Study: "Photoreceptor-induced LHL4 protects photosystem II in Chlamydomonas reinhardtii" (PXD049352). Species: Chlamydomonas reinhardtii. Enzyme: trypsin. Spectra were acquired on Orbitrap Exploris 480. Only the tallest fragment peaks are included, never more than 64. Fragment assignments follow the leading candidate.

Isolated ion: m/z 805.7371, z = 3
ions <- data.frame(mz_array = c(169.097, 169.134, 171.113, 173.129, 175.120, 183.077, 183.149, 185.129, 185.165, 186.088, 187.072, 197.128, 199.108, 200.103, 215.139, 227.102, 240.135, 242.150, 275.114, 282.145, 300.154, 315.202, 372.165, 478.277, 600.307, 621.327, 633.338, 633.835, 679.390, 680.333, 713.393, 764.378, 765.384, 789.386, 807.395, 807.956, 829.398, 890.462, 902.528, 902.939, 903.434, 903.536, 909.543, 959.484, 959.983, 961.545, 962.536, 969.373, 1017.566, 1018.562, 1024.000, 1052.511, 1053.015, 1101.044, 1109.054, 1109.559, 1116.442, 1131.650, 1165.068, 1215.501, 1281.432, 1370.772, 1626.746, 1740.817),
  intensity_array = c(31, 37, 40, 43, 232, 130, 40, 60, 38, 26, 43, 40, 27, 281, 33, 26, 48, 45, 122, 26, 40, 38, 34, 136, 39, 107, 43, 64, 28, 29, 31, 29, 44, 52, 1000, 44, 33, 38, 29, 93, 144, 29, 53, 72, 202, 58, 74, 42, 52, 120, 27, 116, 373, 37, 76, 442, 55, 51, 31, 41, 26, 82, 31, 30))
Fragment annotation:
y1 +R 175.120
y4 +GVF 478.277
y6 +SD 680.333
y10 1109.559
y11(2+) +R 633.338
y13(2+) +FD 764.378
b2 +AQ 200.103
b2-NH3 183.077
b16-H2O(2+) 902.939
b16-NH3(2+) 903.434
int(LGE-H2O) 282.145
int(LGE) 300.154
y11(2+) isotope 633.835
Peptide candidates:
#1 AQLGEIFEFDRSTLQSDGVFR, probability 0.90
PTMs: none
Molecular formula: C107H163N29O35
Precursor mass error: +1.2 ppm
Share of listed intensity explained: 30%
From protein: Photosystem II CP47 reaction center protein (psbB, P37255)
Protein's organism: Chlamydomonas reinhardtii
Neutral mass: 2414.189 Da